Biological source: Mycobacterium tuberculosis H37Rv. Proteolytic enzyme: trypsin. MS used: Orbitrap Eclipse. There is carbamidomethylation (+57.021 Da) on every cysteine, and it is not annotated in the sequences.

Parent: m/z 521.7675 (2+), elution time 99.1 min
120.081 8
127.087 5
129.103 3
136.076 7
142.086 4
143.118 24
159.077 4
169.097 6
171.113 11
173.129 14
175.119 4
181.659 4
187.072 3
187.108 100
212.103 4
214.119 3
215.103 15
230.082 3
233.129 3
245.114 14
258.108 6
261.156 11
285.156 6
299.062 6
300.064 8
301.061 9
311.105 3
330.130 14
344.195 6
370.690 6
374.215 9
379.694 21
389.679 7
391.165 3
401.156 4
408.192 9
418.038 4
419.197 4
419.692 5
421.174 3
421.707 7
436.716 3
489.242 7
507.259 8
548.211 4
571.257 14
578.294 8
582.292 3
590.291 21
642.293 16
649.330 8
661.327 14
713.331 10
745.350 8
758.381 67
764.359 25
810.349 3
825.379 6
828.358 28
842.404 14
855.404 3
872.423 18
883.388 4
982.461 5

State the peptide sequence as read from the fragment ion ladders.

Precursor: m/z 521.7675; charge: 2+; neutral mass: 1041.520 Da.

We read the y series from the C-terminus, starting from water plus a proton (19.018):
y1 175.119: +156.101 = R
y3 374.215: +199.096 = a gap that may be A + Q (this step gives no order)
y4 489.242: +115.027 = D
y5 590.291: +101.049 = T
y6 661.327: +71.036 = A
y7 758.381: +97.054 = P
y8 872.423: +114.042 = N
From: last y ion; to: whole peptide (MH+); difference: 170.10 = a gap that may be A + V, or G + L/I (this step gives no order)

Take a proton (1.007) as the start and read the b series from the N-terminus:
b2 171.113: +170.106 = a gap that may be A + V, or G + L/I (this step gives no order)
b3 285.156: +114.043 = N

Partial sequence: (170.106 Da)NPATD(199.096 Da)R.

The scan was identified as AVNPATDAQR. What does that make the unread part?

170.106 Da is AV, whose residues add up to 170.106.
199.096 Da is AQ, whose residues add up to 199.096.
The peptide's calculated mass is 1041.520 Da.

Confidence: 99%
Peak identities:
- a2, 143.118
- b2, 171.113
- y1, 175.119
- b3, 285.156
- y7-H2O^2, 370.690
- y3, 374.215
- y7^2, 379.694
- y8^2, 436.716
- y4, 489.242
- y5, 590.291
- y6, 661.327
- y7, 758.381
- y8-NH3, 855.404
- y8, 872.423
Further peaks fit a co-eluting peptide: DVDAAYM[Oxidation]NK (2+), giving b2 215.103, y2 261.156, b3 330.130, y3 408.192, y4 571.257, y5 642.293, y6 713.331, y7 828.358